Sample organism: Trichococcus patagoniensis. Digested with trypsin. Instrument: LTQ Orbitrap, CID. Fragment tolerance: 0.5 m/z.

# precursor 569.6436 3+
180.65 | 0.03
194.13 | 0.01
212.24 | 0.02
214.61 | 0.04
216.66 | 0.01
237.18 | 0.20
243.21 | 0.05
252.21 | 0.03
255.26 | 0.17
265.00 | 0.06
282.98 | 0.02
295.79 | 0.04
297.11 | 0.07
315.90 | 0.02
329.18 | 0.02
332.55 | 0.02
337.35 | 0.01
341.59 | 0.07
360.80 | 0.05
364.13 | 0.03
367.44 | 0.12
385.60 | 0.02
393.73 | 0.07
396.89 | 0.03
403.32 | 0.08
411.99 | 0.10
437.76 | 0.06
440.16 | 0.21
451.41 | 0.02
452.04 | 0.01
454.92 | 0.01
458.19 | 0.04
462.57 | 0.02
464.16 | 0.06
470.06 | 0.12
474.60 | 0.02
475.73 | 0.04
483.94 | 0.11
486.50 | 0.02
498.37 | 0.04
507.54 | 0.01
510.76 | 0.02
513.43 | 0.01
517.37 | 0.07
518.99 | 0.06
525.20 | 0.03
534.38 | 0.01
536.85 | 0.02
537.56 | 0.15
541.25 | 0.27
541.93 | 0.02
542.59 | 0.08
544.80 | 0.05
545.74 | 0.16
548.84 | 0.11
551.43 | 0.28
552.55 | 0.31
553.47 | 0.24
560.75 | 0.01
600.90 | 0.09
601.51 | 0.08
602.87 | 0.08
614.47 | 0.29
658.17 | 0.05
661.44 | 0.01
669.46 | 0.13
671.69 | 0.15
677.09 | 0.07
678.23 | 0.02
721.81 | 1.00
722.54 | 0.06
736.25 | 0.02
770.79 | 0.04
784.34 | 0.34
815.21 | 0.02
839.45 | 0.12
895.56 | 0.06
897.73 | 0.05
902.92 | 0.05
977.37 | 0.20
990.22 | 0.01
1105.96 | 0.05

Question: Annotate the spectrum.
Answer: 721.81 is y13^2 | 265.00 is b2 | 403.32 is b7^2 | 977.37 is b9 | 237.18 is a2

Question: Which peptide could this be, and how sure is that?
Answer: TYQILGEATKQDLAR
Estimated probability: 0.95
Also possible: none

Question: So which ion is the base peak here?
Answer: That peak, m/z 721.81, is y13^2: the last 13 residues (QILGEATKQDLAR), charge 2+.

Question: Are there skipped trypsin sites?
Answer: Number missed: 1, directly after K10.